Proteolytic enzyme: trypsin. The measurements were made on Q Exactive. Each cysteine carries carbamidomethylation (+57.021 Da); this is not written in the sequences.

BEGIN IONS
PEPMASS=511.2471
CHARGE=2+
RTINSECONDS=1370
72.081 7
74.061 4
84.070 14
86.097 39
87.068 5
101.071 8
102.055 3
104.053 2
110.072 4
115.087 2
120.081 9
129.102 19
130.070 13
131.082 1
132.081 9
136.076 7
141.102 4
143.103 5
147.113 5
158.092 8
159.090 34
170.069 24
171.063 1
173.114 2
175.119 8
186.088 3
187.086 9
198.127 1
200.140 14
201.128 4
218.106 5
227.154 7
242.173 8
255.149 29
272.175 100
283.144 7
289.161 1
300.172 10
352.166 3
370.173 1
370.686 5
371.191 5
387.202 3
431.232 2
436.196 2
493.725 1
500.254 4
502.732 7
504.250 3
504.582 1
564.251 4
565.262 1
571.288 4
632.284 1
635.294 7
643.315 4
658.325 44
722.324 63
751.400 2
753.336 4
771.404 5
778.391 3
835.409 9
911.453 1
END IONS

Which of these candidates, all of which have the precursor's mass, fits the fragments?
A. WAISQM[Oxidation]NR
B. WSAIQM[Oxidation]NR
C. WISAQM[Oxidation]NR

C (WISAQM[Oxidation]NR). Matched b and y ions stand at 5 for A, 5 for B and 9 for C.

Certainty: confident
Marked peaks: {"175.119": "y(1)", "289.161": "y(2)", "436.196": "y(3)", "564.251": "y(4)", "635.294": "y(5)", "722.324": "y(6)", "835.409": "y(7)", "300.172": "b(2)", "387.202": "b(3)", "158.092": "y(1)-17", "500.254": "y(4)-64", "658.325": "y(6)-64", "272.175": "a(2)", "502.732": "p-17(2+)", "86.097": "Imm-L/I", "101.071": "Imm-Q", "104.053": "Imm-M", "159.090": "Imm-W"}